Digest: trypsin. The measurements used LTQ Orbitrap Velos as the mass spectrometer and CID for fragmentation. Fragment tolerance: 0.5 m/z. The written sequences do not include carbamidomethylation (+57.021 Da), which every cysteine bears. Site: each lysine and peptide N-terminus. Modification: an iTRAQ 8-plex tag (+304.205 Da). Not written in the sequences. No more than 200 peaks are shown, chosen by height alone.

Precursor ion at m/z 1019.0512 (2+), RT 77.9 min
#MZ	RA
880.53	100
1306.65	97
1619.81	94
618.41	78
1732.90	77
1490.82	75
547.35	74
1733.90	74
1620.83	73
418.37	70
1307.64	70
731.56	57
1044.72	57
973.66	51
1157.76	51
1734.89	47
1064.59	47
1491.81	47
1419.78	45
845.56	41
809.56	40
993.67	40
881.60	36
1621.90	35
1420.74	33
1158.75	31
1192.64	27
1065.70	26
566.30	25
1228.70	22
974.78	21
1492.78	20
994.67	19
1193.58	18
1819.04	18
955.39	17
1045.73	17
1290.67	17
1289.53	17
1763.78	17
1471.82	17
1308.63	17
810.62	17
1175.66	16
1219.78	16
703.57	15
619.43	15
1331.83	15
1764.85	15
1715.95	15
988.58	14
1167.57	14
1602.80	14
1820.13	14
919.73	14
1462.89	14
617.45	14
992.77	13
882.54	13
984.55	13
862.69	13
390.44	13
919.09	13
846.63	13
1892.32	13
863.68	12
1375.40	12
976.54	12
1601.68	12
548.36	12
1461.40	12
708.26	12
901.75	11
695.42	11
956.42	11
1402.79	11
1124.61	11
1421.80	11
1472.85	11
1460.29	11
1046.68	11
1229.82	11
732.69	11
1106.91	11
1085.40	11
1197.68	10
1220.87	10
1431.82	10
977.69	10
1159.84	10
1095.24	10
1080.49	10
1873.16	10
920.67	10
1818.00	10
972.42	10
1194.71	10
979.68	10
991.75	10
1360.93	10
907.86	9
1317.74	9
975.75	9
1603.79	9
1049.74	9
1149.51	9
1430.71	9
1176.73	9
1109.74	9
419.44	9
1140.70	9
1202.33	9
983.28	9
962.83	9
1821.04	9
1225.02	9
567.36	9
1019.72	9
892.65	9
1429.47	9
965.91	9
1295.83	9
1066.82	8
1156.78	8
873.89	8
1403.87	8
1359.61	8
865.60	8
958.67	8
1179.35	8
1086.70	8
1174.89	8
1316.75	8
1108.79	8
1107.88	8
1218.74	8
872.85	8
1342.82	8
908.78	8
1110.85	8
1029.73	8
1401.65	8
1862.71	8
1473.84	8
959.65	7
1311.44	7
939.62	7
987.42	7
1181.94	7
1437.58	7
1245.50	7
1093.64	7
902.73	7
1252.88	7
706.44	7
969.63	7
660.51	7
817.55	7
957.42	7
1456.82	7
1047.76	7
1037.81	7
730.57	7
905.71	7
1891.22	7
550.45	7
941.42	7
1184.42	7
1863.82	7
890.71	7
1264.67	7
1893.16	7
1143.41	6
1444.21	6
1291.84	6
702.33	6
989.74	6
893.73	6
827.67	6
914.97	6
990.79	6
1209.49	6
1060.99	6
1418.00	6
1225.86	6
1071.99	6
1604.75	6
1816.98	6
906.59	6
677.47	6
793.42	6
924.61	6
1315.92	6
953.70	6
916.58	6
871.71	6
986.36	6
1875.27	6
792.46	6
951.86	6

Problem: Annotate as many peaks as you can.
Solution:
y4: 566.30
y5: 695.42
y6: 809.56
y7: 880.53
y8: 993.67
y9: 1064.59
y10: 1192.64
y11: 1306.65
y12: 1419.78
y13: 1490.82
y14: 1619.81
b1: 418.37
b2: 547.35
b3: 618.41
b4: 731.56
b5: 845.56
b6: 973.66
b7: 1044.72
b8: 1157.76
b9: 1228.70
b10: 1342.82
b11: 1471.82
y5-H2O: 677.47
y6-NH3: 792.46
y8-NH3: 976.54
y10-NH3: 1175.66
y12-NH3: 1402.79
y14-NH3: 1602.80
b5-H2O: 827.67
b8-NH3: 1140.70
a1: 390.44
a4: 703.57
a5: 817.55
b1 isotope: 419.44
y4 isotope: 567.36
b3 isotope: 619.43
b4 isotope: 732.69
b5 isotope: 846.63
y7 isotope: 881.60
b6 isotope: 974.78
y8 isotope: 994.67
b7 isotope: 1045.73
y9 isotope: 1065.70
b8 isotope: 1158.75
y10-NH3 isotope: 1176.73
y10 isotope: 1193.58
b9 isotope: 1229.82
y11 isotope: 1307.64
y12-NH3 isotope: 1403.87
y12 isotope: 1420.74
y13 isotope: 1491.81
y14-NH3 isotope: 1603.79
y14 isotope: 1620.83

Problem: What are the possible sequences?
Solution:
1. IEAINQAIANEYEVR, 99%

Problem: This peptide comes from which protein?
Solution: Protein FAM98A (Fam98a, Q5FWT1, Rattus norvegicus), residues 204 to 218.

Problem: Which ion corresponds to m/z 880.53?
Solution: The identity of the m/z 880.53 peak is y7: the last 7 residues (ANEYEVR), charge 1+.